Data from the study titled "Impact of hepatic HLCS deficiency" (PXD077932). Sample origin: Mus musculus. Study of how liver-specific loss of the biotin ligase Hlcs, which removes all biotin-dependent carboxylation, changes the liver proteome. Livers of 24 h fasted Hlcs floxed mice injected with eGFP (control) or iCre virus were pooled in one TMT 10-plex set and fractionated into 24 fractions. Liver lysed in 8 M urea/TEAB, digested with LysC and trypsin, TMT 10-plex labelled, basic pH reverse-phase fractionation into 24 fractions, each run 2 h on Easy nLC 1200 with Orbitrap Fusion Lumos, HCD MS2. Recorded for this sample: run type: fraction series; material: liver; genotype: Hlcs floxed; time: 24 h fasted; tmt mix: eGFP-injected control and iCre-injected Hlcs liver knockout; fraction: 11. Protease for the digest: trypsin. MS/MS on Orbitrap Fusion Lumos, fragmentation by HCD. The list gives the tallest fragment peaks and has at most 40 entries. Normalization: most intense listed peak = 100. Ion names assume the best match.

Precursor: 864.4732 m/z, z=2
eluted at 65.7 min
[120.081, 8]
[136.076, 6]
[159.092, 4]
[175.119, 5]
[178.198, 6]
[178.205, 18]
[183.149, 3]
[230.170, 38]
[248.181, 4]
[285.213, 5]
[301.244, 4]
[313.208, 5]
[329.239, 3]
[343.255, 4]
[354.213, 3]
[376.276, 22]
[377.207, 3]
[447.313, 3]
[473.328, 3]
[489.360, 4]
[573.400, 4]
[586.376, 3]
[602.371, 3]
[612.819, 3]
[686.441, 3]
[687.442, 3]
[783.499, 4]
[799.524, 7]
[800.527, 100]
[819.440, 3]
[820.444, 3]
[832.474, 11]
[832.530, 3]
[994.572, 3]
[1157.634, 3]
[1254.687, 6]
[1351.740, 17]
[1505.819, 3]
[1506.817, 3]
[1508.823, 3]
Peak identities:
175.119,y1
994.572,y8
1157.634,y9
1254.687,y10
1351.740,y11
377.207,b1
354.213,y3-NH3
832.474,prec-CH4SO 2+
120.081,immonium F
136.076,immonium Y
230.170,whole tag
Ranking: {"[+229.1629]-M[+15.9949]PPYTIVYFPVR": "very likely, 90%"}
Modified residues: a TMT 6/10/11-plex tag on the N-terminus and oxidation on M1; Formula: C81[13C]4H127N16[15N]O19S; Explained intensity: 30%; Bonds covered: 5 of 11; Protein match: Glutathione S-transferase P 1 (Gstp1, P19157); Protein positions: 1-12; Protein's organism: Mus musculus